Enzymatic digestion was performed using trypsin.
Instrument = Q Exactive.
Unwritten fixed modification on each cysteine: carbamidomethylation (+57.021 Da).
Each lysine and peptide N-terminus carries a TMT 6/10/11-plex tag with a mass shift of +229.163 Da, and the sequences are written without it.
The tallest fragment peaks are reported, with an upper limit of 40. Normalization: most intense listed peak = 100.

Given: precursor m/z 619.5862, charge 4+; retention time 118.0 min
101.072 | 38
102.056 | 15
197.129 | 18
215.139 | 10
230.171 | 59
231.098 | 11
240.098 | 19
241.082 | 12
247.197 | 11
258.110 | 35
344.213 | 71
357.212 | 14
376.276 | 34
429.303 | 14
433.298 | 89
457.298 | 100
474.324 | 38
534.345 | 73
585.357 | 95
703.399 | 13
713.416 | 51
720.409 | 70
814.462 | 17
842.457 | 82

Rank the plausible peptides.
1) NLQQEITDLTEQLGETGK - almost certain

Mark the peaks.
376.276 → y1 +K
433.298 → y2 +G
534.345 → y3 +T
720.409 → y5 +GE
344.213 → b1 +N
457.298 → b2 +L
585.357 → b3 +Q
713.416 → b4 +Q
842.457 → b5 +E
429.303 → a2
814.462 → a5
197.129 → internal IT-18
215.139 → internal IT
231.098 → internal TE
240.098 → internal QE-18
258.110 → internal QE
101.072 → immonium Q
102.056 → immonium E
230.171 → whole tag

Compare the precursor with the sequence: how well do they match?
The error is -4.6 ppm, given a calculated m/z of 619.5890.

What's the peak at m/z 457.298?
The identity of the m/z 457.298 peak is b2: the first 2 residues (NL), charge 1+.